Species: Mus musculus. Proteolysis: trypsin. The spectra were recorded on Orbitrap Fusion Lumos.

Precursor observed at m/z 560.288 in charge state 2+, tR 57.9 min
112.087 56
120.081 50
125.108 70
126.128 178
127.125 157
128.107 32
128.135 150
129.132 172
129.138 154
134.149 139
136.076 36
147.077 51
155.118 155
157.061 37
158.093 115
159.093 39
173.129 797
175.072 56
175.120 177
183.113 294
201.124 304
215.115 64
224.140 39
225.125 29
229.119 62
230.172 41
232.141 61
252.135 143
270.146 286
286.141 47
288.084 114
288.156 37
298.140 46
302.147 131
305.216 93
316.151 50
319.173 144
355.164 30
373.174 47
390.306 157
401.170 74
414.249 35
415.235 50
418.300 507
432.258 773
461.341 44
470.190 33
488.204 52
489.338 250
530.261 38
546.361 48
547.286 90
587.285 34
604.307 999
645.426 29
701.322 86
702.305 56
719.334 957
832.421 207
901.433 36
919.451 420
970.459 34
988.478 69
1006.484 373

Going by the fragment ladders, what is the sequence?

The precursor appears at m/z 560.288 with charge 2+; its neutral mass is 1118.561 Da.

y ions in order from the C-terminus, measured from water plus a proton (19.018):
y1 175.120: +156.102 = R
y2 232.141: +57.021 = G
y3 319.173: +87.032 = S
y4 432.258: +113.085 = L/I
y5 547.286: +115.028 = D
y6 604.307: +57.021 = G
y7 719.334: +115.027 = D
y8 832.421: +113.087 = L/I
y9 919.451: +87.030 = S
y10 1006.484: +87.033 = S
Last y ion to whole peptide (MH+): 113.08 = L/I

b series, N-terminal end first, starting from the mass of a proton (1.007):
b2 201.124: +200.117 = a gap that fits L/I + S, or T + V (order open)
b3 288.156: +87.032 = S

Matched peptide: LSSLDGDLSGR. Calculated mass: 1118.557 Da. These steps cannot tell L from I.

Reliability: confident, 99%
Identified fragments: 175.120 [y1], 232.141 [y2], 319.173 [y3], 432.258 [y4], 547.286 [y5], 604.307 [y6], 719.334 [y7], 832.421 [y8], 919.451 [y9], 1006.484 [y10], 201.124 [b2], 288.156 [b3], 158.093 [y1-NH3], 215.115 [y2-NH3], 302.147 [y3-NH3], 414.249 [y4-H2O], 415.235 [y4-NH3], 530.261 [y5-NH3], 587.285 [y6-NH3], 701.322 [y7-H2O], 702.305 [y7-NH3], 901.433 [y9-H2O], 988.478 [y10-H2O], 183.113 [b2-H2O], 270.146 [b3-H2O], 173.129 [a2], 147.077 [SS-CO internal], 157.061 [SS-H2O internal], 175.072 [SS internal], 229.119 [LD internal], 286.141 [LDG internal], 288.084 [DGD internal], 298.140 [SLD-H2O internal], 316.151 [SLD internal], 373.174 [SLDG internal], 401.170 [LDGD internal], 112.087 [imm R-NH3]